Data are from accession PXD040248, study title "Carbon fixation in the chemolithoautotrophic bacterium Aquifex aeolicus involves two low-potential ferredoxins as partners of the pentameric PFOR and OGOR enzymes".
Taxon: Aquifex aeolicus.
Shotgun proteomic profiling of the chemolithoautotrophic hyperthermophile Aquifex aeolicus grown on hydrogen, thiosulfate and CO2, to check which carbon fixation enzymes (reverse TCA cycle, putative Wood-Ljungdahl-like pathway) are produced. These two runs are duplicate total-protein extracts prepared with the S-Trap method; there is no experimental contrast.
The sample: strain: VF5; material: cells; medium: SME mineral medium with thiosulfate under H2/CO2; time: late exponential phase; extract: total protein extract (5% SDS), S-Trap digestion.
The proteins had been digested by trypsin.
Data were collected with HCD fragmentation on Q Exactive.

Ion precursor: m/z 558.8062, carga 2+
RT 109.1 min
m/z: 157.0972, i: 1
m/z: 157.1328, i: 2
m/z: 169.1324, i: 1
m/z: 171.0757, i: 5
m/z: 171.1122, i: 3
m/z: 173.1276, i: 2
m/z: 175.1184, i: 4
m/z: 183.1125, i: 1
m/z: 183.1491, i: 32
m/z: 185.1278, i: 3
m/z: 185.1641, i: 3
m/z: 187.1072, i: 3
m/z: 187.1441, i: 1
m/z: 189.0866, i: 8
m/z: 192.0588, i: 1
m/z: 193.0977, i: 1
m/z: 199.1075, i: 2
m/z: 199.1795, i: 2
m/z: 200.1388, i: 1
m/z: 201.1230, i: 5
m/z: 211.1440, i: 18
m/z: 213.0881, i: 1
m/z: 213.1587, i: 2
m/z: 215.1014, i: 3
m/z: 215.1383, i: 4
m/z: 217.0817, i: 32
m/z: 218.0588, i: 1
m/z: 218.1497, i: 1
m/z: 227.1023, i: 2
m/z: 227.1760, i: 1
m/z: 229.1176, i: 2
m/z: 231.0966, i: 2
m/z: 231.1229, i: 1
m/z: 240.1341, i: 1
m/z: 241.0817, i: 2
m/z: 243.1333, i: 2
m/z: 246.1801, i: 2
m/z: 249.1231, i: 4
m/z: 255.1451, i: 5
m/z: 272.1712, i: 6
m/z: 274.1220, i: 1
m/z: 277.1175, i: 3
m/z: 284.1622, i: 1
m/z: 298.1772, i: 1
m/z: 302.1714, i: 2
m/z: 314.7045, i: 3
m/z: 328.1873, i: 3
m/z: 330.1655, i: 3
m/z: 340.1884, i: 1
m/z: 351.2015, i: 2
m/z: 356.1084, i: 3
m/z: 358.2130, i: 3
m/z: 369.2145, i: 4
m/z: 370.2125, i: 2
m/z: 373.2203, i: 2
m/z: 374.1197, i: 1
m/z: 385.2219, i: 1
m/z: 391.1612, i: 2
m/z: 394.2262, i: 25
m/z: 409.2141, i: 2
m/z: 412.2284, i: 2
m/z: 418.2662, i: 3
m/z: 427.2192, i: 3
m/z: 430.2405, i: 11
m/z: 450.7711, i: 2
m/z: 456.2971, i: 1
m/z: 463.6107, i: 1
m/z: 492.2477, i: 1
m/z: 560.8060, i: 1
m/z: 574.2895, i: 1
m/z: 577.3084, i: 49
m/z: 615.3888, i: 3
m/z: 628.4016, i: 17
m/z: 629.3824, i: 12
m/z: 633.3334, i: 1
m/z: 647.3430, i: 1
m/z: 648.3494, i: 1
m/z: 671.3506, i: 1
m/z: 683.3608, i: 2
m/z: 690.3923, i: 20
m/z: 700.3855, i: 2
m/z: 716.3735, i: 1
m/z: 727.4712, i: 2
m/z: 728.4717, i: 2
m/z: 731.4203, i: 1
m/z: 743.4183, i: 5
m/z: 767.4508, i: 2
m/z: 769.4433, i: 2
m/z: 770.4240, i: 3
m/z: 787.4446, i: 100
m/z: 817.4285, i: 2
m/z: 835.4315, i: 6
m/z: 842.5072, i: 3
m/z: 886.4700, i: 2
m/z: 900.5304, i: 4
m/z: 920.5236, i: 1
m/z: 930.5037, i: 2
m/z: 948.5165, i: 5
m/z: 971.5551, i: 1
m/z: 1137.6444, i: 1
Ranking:
* TDIPIFGTPR: 99%
Modified residues: none; Elemental formula: C51H81N13O15; Backbone bonds with an ion: 8 of 9; Termini: one end was not made by the enzyme; Order not shown by the fragments: T1-D2
Ions assigned:
* 175.1184 = y1 +R
* 272.1712 = y2 +P
* 373.2203 = y3 +T
* 430.2405 = y4 +G
* 577.3084 = y5 +F
* 690.3923 = y6 +I
* 787.4446 = y7 +P
* 394.2262 = y7(2+)
* 900.5304 = y8 +I
* 450.7711 = y8(2+)
* 217.0817 = b2 +TD
* 330.1655 = b3 +I
* 427.2192 = b4 +P
* 255.1451 = y2-NH3
* 412.2284 = y4-H2O
* 770.4240 = y7-NH3
* 385.2219 = y7-H2O(2+)
* 189.0866 = a2
* 302.1714 = a3
* 171.1122 = TP-CO internal
* 183.1491 = IP-CO internal
* 199.1075 = TP internal
* 201.1230 = DI-CO internal
* 211.1440 = IP internal
* 229.1176 = DI internal
* 358.2130 = PIF internal